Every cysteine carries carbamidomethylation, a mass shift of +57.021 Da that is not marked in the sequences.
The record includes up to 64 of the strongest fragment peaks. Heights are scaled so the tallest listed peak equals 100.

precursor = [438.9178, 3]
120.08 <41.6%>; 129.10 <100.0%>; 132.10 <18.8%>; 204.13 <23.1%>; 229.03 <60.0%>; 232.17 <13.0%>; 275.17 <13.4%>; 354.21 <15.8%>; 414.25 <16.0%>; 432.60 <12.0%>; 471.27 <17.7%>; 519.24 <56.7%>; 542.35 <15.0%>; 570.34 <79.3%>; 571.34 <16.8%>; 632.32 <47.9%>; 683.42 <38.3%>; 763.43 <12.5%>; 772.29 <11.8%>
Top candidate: KWVGVILDEAKG, confident, 99%
Modifications: none; Formula: C61H99N15O17; Calculated monoisotopic mass: 1313.7343 Da; Explained intensity: 50%; Backbone bonds with an ion: 7 of 11; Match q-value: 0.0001; Protein: Dynactin subunit 1 (DCTN1, Q14203); Location: 56-67; Species: Homo sapiens; Precursor neutral mass: 1313.732 Da; Order not fixed by the main ion series: K1-V3, D8-E9, K11-G12
Assigned peaks: 204.13 -> y2; 275.17 -> y3; 414.25 -> b3; 471.27 -> b4; 519.24 -> y5; 542.35 -> a5; 570.34 -> b5; 632.32 -> y6; 683.42 -> b6

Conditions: Sample species: Homo sapiens. Sample details: material: frontal cortex; clinical group: Alzheimer's disease. The proteins had been digested by Lys-N. Fragment spectra were generated by HCD and measured on Orbitrap Eclipse.